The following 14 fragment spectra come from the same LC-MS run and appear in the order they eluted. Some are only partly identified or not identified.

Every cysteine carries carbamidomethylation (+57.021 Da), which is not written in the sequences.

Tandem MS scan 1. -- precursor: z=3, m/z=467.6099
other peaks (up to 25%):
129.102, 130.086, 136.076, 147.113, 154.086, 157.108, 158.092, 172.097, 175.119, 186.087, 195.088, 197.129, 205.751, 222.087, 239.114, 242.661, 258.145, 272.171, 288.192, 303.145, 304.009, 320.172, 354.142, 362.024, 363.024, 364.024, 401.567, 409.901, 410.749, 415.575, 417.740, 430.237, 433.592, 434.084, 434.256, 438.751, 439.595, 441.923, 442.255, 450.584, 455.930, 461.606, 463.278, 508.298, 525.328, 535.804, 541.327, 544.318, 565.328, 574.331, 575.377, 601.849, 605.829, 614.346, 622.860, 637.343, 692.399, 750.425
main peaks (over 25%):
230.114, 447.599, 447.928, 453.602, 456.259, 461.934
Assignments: 175.119: y1 +R, 272.171: y2 +P, 525.328: y4 +PR, 463.278: y7 2+ +PFR, 541.327: y8 2+ +R, 320.172: b2 +YR, 438.751: b6 2+, 565.328: b8 2+ +PR, 157.108: y1-H2O, 158.092: y1-NH3, 508.298: y4-NH3, 303.145: b2-NH3, 430.237: b6-NH3 2+, 461.606: parent-H2O 3+, 461.934: parent-NH3 3+, 136.076: immonium Y
Proposed peptide: YRRPFRPRPR
Confidence: 98%
Intensity explained: 27%; Order not fixed by the main ion series: Y1-R2, P4-R6, P7-R8

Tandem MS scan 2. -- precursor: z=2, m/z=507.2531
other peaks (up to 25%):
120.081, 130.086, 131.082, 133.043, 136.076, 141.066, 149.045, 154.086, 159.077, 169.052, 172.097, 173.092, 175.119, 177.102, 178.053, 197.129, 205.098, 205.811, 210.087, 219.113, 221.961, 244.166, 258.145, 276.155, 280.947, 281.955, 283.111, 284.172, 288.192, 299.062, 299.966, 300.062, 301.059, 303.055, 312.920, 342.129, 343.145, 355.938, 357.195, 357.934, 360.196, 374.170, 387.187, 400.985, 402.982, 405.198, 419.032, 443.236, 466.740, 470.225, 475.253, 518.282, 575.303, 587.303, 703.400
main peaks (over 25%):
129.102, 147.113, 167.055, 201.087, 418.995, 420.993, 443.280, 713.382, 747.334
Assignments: 147.113: y1 +K, 575.303: y5, 703.400: y6 +K, 129.102: y1-H2O, 130.086: y1-NH3, 283.111: a2, 475.253: parent-CH4SO 2+, 136.076: immonium Y
Proposed peptide: M[Oxidation]YKEEGLK
Confidence: 90%
Intensity explained: 16%; Order not fixed by the main ion series: M1-Y2, E4-L7

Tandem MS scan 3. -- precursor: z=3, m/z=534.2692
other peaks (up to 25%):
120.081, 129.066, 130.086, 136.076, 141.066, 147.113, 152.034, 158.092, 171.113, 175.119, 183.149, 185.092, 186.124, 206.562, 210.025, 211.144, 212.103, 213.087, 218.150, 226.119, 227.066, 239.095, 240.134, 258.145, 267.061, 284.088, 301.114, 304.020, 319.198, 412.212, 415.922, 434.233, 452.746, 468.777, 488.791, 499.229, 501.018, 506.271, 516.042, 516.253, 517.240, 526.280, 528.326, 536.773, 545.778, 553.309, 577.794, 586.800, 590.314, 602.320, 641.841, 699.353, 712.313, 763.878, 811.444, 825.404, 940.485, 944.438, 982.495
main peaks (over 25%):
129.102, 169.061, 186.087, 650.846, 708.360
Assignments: 147.113: y1 +K, 218.150: y2 +A, 319.198: y3 +T, 452.746: y8 2+, 545.778: y10 2+ +AD, 602.320: y11 2+ +L, 650.846: y12 2+ +P, 434.233: y12 3+, 708.360: y13 2+ +D, 186.087: b2 +GQ, 301.114: b3 +D, 129.102: y1-H2O, 130.086: y1-NH3, 536.773: y10-H2O 2+, 641.841: y12-H2O 2+, 699.353: y13-H2O 2+, 763.878: y14-NH3 2+, 169.061: b2-NH3, 284.088: b3-NH3, 158.092: a2, 183.149: PL-CO internal, 185.092: DP-CO internal, 211.144: PL internal, 213.087: DP internal, 240.134: EK-H2O internal, 258.145: EK internal, 553.309: PLADR internal
Proposed peptide: GQDPLADRGEKDTAK
Confidence: 99%
Intensity explained: 62%; Order not fixed by the main ion series: G1-Q2, A6-D7, R8-D12

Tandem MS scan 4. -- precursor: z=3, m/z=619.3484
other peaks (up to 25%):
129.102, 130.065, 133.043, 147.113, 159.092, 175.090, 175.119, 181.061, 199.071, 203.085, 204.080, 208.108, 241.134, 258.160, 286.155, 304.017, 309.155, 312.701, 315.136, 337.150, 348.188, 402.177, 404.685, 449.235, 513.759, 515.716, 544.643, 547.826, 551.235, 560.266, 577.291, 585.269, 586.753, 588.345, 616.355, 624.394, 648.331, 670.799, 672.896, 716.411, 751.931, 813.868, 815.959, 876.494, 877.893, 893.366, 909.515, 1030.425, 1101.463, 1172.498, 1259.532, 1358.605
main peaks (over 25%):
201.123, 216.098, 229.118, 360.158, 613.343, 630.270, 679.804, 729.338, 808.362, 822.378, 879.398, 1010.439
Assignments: 175.119: y1 +R, 624.394: y5, 312.701: y5 2+, 547.826: y11 2+, 616.355: y12 2+ +H, 672.896: y13 2+ +L, 716.411: y14 2+ +S, 751.931: y15 2+ +A, 815.959: y17 2+ +GA, 208.108: b2-H2O, 337.150: b4-NH3, 613.343: parent-H2O 3+
Proposed peptide: QPGAASLHAASAAVPVRPR
Confidence: 90%
Intensity explained: 15%; Order not fixed by the main ion series: Q1-P2, G3-A4, A9-V14, P15-P18

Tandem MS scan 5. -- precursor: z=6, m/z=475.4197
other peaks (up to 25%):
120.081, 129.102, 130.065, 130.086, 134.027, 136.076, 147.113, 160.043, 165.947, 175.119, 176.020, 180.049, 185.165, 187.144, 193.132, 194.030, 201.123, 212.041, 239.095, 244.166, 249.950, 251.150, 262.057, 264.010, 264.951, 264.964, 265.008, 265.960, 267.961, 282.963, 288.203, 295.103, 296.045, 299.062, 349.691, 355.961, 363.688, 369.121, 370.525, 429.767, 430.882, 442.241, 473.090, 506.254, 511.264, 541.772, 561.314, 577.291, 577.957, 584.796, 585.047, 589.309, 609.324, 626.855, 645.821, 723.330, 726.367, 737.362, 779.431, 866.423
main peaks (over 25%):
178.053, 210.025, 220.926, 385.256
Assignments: 175.119: y1 +R, 288.203: y2 +L, 385.256: y3 +P, 193.132: y3 2+, 779.431: y14 2+, 442.241: b4, 589.309: b5 +F, 726.367: b6 +H, 363.688: b6 2+, 506.254: b9 2+ +LGD, 541.772: b10 2+ +A, 577.291: b11 2+ +A, 645.821: b12 2+ +H, 430.882: b12 3+, 511.264: b14 3+ +LQ, 577.957: b16 3+ +AE, 561.314: a5, 120.081: immonium F
Proposed peptide: RSPTFHLGDAAHLQAEIHTGSHVPLR
Confidence: 90%
Intensity explained: 26%; Order not fixed by the main ion series: R1-T4, L7-D9, L13-Q14, A15-E16, I17-V23

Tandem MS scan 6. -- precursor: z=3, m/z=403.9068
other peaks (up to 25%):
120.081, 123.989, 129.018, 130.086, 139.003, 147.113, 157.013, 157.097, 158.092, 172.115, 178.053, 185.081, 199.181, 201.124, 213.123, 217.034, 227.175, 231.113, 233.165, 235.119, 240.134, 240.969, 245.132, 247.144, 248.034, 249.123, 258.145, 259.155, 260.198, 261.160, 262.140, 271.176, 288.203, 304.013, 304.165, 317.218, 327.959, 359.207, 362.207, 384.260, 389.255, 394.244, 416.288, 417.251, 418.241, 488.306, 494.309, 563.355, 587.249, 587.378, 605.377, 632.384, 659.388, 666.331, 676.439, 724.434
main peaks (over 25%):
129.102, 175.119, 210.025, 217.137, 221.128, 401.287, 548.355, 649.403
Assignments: 147.113: y1 +K, 262.140: y2 +D, 488.306: y4 +LL, 587.378: y5 +V, 724.434: y6 +H, 245.132: b2 +ML, 418.241: b7 2+, 129.102: y1-H2O, 130.086: y1-NH3, 217.137: a2
Proposed peptide: MLLQHVLLDK
Confidence: 90%
Intensity explained: 24%; Order not fixed by the main ion series: M1-L2, L3-Q4
Further peaks fit a co-eluting peptide: GVTFLLR/2 at m/z 403.25, with 157.097: b2, 175.119: y1, 258.145: b3, 288.203: y2, 401.287: y3, 548.355: y4, 649.403: y5

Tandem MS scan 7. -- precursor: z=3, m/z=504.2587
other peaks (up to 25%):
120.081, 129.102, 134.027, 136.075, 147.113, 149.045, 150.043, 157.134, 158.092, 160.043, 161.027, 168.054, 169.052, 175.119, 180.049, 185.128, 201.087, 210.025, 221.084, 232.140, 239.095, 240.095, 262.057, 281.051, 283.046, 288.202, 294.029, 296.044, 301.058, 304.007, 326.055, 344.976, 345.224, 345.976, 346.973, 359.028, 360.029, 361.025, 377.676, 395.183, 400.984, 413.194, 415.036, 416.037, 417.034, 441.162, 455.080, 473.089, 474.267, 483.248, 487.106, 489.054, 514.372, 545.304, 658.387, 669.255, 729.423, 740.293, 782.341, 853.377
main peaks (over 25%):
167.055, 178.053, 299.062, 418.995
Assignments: 175.119: y1 +R, 232.140: y2 +G, 345.224: y3 +L, 474.267: y4 +E, 545.304: y5 +A, 658.387: y6 +L, 729.423: y7 +A, 395.183: b3 +AWH, 669.255: b6 +GGC, 782.341: b7 +L, 853.377: b8 +A, 158.092: y1-NH3
Proposed peptide: AWHGGCLALAELGR
Confidence: 90%
Intensity explained: 14%; Order not fixed by the main ion series: A1-H3, G4-C6

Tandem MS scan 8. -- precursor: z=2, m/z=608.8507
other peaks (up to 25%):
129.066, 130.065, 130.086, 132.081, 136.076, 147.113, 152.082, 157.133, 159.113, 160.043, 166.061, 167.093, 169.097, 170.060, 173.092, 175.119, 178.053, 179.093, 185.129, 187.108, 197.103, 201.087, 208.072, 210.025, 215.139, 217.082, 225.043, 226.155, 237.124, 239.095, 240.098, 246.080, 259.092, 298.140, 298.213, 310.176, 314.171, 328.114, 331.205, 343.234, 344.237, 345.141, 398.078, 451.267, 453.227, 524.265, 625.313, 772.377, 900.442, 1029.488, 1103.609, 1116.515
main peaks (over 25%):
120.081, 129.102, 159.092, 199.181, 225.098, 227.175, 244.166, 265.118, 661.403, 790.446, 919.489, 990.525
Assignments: 175.119: y1 +R, 451.267: y3 +YI, 661.403: y5 +PI, 331.205: y5 2+, 790.446: y6 +E, 919.489: y7 +E, 990.525: y8 +A, 1103.609: y9 +L, 227.175: b2 +IL, 298.213: b3 +A, 199.181: a2, 314.171: LAE internal, 136.076: immonium Y
Proposed peptide: ILAEEPIYIR
Confidence: 99%
Intensity explained: 39%; Order not fixed by the main ion series: P6-I7, Y8-I9
Further peaks fit a co-eluting peptide: VSEQFTAMFR/2 at m/z 608.30, with 187.108: b2, 453.227: y3, 524.265: y4, 625.313: y5, 772.377: y6, 900.442: y7, 1029.488: y8, 1116.515: y9

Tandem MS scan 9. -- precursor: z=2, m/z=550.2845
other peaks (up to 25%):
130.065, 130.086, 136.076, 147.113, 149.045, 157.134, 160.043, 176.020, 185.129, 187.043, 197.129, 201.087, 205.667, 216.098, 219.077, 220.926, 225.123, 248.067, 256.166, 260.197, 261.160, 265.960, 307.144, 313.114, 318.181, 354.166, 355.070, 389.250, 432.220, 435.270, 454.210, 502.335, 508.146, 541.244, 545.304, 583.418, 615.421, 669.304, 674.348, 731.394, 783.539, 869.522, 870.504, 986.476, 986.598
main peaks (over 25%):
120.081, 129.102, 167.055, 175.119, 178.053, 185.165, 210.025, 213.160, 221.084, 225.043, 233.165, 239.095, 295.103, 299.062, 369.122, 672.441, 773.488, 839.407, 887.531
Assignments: 147.113: y1 +K, 307.144: y2 +C, 454.210: y3 +F, 541.244: y4 +S, 669.304: y5 +Q, 839.407: y7 +GI, 986.476: y8 +F, 261.160: b2 +IF, 318.181: b3 +G, 129.102: y1-H2O, 130.086: y1-NH3, 233.165: a2, 120.081: immonium F
Proposed peptide: IFGIQSFCK
Confidence: 99%
Intensity explained: 18%; Order not fixed by the main ion series: none

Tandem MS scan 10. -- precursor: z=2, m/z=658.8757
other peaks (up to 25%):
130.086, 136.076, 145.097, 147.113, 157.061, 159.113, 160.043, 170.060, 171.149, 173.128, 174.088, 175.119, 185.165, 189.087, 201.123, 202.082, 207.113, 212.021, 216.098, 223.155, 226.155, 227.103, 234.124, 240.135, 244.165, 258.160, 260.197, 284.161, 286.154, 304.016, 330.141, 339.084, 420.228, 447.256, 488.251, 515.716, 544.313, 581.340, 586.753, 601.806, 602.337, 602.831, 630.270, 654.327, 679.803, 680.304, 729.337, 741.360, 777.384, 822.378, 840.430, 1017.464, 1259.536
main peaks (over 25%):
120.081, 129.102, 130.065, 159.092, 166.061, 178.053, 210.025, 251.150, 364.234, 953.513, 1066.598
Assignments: 147.113: y1 +K, 260.197: y2 +L, 420.228: y3 +C, 654.327: y5 +SF, 741.360: y6 +S, 840.430: y7 +V, 953.513: y8 +L, 1066.598: y9 +L, 602.337: y10 2+ +H, 251.150: b2 +IH, 364.234: b3 +L, 129.102: y1-H2O, 130.086: y1-NH3, 223.155: a2, 120.081: immonium F
Proposed peptide: IHLLVSSFCLK
Confidence: 99%
Intensity explained: 35%; Order not fixed by the main ion series: S7-F8

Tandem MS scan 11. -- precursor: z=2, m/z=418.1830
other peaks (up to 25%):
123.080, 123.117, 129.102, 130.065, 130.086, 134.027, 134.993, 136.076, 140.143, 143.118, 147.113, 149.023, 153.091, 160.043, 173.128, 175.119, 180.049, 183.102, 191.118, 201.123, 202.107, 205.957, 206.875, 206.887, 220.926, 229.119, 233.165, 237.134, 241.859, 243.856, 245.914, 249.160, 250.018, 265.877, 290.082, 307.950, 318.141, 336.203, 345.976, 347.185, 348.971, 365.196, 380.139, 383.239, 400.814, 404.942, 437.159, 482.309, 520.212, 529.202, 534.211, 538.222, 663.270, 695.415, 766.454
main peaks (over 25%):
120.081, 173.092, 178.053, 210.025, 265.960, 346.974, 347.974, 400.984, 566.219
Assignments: 173.092: y2 +PG, 380.139: b3 +[Gln->pyro-Glu]-QMH, 566.219: b4 +W, 663.270: b5 +P, 538.222: a4
Proposed peptide: [Gln->pyro-Glu]-QMHWPPG
Confidence: 90%
Intensity explained: 11%; Order not fixed by the main ion series: Q1-H3, P6-G7
Further peaks fit a co-eluting peptide: LDLFANVVHVK/3 at m/z 418.91, with 147.113: y1, 229.119: b2, 383.239: y3, 482.309: y4, 695.415: y6, 766.454: y7

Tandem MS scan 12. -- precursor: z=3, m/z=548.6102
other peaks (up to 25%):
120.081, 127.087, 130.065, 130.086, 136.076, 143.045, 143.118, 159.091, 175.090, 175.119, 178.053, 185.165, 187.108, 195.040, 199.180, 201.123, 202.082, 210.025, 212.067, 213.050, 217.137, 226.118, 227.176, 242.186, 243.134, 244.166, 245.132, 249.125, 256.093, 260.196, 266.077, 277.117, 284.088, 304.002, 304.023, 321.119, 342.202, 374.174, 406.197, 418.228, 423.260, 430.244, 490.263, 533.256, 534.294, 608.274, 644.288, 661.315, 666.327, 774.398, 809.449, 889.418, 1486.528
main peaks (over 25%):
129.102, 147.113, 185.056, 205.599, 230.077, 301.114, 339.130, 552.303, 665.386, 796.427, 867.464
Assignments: 147.113: y1 +K, 418.228: y4 +DGV, 533.256: y5 +D, 661.315: y6 +Q, 774.398: y7 +L, 889.418: y8 +D, 227.176: b2 +IL, 342.202: b3 +D, 129.102: y1-H2O, 130.086: y1-NH3, 644.288: y6-NH3, 199.180: a2
Proposed peptide: ILDLGENDLQDDGVK
Confidence: 90%
Intensity explained: 16%; Order not fixed by the main ion series: L4-N7, D12-V14
Further peaks fit a co-eluting peptide: DNAMLEYLK/2 at m/z 548.77, with 230.077: b2, 260.196: y2, 301.114: b3, 423.260: y3, 552.303: y4, 665.386: y5, 796.427: y6, 867.464: y7

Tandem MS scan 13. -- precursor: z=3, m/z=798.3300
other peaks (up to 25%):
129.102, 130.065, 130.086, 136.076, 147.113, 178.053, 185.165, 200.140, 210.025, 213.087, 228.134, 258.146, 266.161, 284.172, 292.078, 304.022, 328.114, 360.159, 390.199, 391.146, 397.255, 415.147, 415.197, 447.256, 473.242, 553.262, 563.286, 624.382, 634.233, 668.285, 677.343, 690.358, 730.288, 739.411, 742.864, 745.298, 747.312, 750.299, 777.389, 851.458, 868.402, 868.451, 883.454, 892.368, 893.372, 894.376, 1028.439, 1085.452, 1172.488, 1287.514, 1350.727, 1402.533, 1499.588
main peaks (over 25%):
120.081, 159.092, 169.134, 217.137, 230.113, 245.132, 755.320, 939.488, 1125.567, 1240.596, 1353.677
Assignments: 147.113: y1 +K, 390.199: y3 +NE, 553.262: y4 +Y, 668.285: y5 +D, 755.320: y6 +S, 868.402: y7 +I, 1028.439: y8 +C, 1085.452: y9 +G, 1172.488: y10 +S, 1287.514: y11 +D, 1402.533: y12 +D, 1499.588: y13 +P, 750.299: y13 2+, 292.078: b2 +MC, 391.146: b3 +V, 634.233: b5 +EN, 747.312: b6 +I, 894.376: b7 +F, 129.102: y1-H2O, 130.086: y1-NH3, 258.146: y2-H2O, 730.288: b6-NH3, 328.114: PDD internal, 415.147: PDDS internal, 120.081: immonium F, 136.076: immonium Y
Proposed peptide: MCVENIFPDDSGCISDYNEK
Confidence: 99%
Intensity explained: 38%; Order not fixed by the main ion series: M1-C2, E4-N5, N18-E19

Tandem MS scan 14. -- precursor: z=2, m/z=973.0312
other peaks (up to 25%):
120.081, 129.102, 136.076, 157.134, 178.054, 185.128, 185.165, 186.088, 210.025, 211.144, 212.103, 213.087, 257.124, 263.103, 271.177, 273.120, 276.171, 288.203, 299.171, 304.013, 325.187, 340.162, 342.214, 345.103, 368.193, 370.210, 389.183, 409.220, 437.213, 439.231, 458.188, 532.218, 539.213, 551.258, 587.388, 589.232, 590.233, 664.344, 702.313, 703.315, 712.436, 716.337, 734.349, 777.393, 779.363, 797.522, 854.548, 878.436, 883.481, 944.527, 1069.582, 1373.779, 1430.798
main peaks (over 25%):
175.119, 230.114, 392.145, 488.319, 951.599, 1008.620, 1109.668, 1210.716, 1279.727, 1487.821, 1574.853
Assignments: nothing assigned
Proposed peptide: unassigned

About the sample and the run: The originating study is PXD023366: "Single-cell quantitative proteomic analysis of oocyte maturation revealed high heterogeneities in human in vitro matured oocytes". Sample species: Homo sapiens. Recorded for this sample: material: oocyte (single cell); time: metaphase II; treatment: in vitro maturation. Cleaved with trypsin. Instrument: Q Exactive HF (fragmentation by HCD).